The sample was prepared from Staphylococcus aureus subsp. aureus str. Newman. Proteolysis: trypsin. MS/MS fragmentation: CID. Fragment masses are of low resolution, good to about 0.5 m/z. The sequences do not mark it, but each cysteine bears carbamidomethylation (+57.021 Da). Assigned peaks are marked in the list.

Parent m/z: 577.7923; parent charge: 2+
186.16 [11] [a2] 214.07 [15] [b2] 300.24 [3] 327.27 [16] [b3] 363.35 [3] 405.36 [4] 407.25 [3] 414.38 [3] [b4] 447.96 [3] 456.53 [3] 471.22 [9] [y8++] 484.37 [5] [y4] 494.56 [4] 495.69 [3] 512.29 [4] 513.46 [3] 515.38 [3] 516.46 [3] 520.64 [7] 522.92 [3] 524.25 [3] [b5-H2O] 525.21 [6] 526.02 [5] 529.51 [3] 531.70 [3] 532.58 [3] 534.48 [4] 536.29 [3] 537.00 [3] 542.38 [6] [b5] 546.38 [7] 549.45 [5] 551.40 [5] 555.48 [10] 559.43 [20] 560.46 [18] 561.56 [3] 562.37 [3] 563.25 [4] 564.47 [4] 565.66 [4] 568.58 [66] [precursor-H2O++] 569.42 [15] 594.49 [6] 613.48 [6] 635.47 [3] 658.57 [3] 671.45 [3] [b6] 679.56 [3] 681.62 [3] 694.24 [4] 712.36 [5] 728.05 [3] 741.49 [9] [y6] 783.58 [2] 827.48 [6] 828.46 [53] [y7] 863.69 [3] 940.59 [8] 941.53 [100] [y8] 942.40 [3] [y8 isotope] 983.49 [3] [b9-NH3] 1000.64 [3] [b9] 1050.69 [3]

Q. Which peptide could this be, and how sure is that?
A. NVISQEEAEK[Label:13C(6)15N(2)] (prob. 99%)

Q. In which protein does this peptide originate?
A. Organic hydroperoxide resistance protein-like (SAV0828, Q99VH8), residues 102 to 111.

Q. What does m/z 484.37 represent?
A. That peak, m/z 484.37, is y4: the last 4 residues (EAEK), charge 1+.

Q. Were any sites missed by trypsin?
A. None present.

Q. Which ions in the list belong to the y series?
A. y4, y6, y7 and y8.